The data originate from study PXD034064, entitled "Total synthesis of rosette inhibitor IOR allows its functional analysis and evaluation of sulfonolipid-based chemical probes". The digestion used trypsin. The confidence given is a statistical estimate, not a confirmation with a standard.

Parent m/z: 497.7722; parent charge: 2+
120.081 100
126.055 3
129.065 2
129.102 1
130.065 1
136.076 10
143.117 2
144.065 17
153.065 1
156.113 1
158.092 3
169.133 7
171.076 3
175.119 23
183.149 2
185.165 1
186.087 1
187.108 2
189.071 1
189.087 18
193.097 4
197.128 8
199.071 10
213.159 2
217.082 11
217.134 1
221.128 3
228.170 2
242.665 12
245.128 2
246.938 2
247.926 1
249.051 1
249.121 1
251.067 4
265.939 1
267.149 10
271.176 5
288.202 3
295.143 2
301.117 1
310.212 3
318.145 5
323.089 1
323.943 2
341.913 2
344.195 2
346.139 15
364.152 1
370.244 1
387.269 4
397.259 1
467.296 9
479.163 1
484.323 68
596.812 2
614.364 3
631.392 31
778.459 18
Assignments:
ion	m/z
imm. F	120.081
y1-NH3	158.092
int PV-CO	169.133
y1	175.119
int VL-CO	185.165
a2	189.087
int PV	197.128
b2-H2O	199.071
int VL	213.159
b2	217.082
int FP-CO	217.134
int TF-CO	221.128
y4(2+)	242.665
int FP	245.128
int TF	249.121
int FF-CO	267.149
y2-NH3	271.176
y2	288.202
int FF	295.143
int PVL	310.212
int FPV	344.195
b3-H2O	346.139
b3	364.152
y3-NH3	370.244
y3	387.269
y4-NH3	467.296
y4	484.323
y5-NH3	614.364
y5	631.392
y6	778.459
Leading candidate: DTFFPVLR (0.99)
Modifications: none
Formula: C48H71N11O12
Calculated monoisotopic mass: 993.5284 Da
Explained intensity: 83%
Cleavages seen: 6 of 7
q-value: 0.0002
Protein: Uncharacterized protein (PTSG_00831, F2TXL5)
Position in protein: 266-273
Observed mass: 993.530 Da